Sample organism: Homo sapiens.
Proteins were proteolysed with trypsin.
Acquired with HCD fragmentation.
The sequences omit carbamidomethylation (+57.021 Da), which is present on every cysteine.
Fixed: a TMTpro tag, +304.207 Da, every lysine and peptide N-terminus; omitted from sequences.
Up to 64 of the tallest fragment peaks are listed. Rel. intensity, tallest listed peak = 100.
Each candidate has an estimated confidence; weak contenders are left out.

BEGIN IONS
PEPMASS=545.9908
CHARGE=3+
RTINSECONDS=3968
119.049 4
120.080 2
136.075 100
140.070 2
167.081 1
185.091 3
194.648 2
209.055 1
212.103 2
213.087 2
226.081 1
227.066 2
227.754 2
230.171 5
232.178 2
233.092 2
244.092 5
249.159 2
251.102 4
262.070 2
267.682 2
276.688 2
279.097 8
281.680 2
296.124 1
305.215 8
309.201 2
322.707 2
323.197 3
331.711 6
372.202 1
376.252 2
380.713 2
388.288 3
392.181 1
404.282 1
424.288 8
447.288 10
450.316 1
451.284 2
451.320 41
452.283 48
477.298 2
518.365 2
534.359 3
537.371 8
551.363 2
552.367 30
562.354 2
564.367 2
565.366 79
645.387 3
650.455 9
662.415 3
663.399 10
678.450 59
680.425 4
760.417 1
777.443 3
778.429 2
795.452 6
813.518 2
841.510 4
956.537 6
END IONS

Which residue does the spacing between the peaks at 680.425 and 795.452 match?
The two peaks differ by 115.027; this matches aspartate (D), residue mass 115.027.

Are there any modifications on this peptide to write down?
None to report.

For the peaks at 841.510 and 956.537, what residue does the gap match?
A difference of 115.027 is observed; it matches aspartate (D), residue mass 115.027.

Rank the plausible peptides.
FLLYDQTK
Certainty: 99%

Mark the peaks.
120.080 is imm F, 136.075 is imm Y, 244.092 is DQ internal, 251.102 is YD-CO internal, 267.682 is y2-H2O++, 276.688 is y2++, 279.097 is YD internal, 305.215 is intact tag, 331.711 is y3-H2O++, 392.181 is LYD internal, 424.288 is a1+, 451.320 is y1+, 452.283 is b1+, 534.359 is y2-H2O+, 537.371 is a2+, 552.367 is y2+, 565.366 is b2+, 650.455 is a3+, 662.415 is y3-H2O+, 663.399 is y3-NH3+, 678.450 is b3+, 680.425 is y3+, 777.443 is y4-H2O+, 778.429 is y4-NH3+, 795.452 is y4+, 813.518 is a4+, 841.510 is b4+, 956.537 is b5+

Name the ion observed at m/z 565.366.
The ion at m/z 565.366 is b2+, corresponding to the first 2 residues (FL), charge 1+.

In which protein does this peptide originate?
Polymerase delta-interacting protein 2 (POLDIP2, Q9Y2S7), residues 200 to 207.